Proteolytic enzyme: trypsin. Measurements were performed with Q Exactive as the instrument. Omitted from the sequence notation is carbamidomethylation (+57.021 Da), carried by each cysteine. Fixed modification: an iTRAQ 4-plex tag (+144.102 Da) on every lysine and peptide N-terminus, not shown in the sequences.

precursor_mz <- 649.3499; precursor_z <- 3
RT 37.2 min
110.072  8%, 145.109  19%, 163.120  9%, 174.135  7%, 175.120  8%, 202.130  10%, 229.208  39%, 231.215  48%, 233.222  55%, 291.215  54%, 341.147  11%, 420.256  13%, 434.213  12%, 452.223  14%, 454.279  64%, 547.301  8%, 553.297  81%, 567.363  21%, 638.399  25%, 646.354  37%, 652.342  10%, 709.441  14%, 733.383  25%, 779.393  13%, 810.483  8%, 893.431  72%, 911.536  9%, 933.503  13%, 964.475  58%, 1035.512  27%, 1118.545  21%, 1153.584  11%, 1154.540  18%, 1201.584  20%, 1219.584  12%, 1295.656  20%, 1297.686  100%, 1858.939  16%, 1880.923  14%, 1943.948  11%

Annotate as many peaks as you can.
291.215 (y1 +K) | 454.279 (y2 +Y) | 567.363 (y3 +I) | 638.399 (y4 +A) | 709.441 (y5 +A) | 810.483 (y6 +T) | 911.536 (y7 +T) | 553.297 (b3 +RHD) | 779.393 (b5 +PE) | 893.431 (b6 +N) | 964.475 (b7 +A) | 1035.512 (b8 +A) | 420.256 (b2-H2O) | 1118.545 (b9-H2O) | 1219.584 (b10-H2O) | 341.147 (PEN internal) | 110.072 (H immonium) | 145.109 (cleaved tag)

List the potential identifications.
RHDPENAATTAAIYK, 99%

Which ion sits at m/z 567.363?
m/z 567.363 is identified as y3, representing the last 3 residues (IYK), charge 1+.